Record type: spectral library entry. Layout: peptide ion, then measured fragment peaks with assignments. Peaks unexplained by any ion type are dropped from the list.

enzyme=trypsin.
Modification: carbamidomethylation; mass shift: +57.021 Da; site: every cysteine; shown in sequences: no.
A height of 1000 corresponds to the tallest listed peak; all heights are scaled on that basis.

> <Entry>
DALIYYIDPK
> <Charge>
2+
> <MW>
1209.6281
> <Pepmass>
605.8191
ProductMz	rel. int.	assignment
911.4950	44	y7
798.3869	149	y6
635.3199	78	y5
440.2210	74	IYY internal
413.2418	41	b4
392.1804	136	YID internal
359.1922	124	y3
341.1864	41	y3-H2O
300.1601	265	b3
244.1692	1000	y2
187.0725	241	b2
159.0817	215	a2
Assignment confidence: confident